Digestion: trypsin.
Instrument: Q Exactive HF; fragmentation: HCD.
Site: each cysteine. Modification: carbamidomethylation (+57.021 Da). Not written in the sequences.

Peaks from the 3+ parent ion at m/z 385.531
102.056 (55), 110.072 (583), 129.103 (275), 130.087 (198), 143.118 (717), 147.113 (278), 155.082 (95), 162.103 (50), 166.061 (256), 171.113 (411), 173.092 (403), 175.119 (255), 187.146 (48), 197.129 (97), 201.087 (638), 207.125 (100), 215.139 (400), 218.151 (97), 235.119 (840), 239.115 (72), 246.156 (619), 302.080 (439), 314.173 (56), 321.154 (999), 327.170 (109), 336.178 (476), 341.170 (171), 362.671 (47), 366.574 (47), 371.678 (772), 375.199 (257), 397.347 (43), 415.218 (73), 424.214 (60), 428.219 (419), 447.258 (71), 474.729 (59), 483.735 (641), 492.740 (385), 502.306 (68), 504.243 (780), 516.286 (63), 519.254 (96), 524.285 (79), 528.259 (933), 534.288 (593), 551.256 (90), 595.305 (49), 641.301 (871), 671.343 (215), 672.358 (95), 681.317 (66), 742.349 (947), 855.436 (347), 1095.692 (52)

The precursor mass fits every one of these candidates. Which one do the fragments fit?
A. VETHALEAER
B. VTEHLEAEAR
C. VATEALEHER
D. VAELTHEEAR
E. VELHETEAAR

D; VAELTHEEAR. Matching the b and y ions to the spectrum gives 4 for A, 4 for B, 4 for C, 13 for D and 3 for E.

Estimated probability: 99%
Assigned peaks:
175.12 → y1
246.16 → y2
375.20 → y3
504.24 → y4
641.30 → y5
321.15 → y5(2+)
742.35 → y6
371.68 → y6(2+)
855.44 → y7
428.22 → y7(2+)
492.74 → y8(2+)
528.26 → y9(2+)
171.11 → b2
362.67 → y6-H2O(2+)
483.74 → y8-H2O(2+)
519.25 → y9-H2O(2+)
143.12 → a2
173.09 → int AE-CO
187.15 → int LT-CO
197.13 → int LT-H2O
201.09 → int AE
215.14 → int LT
239.12 → int TH
314.17 → int AEL
415.22 → int AELT
102.06 → immonium E
110.07 → immonium H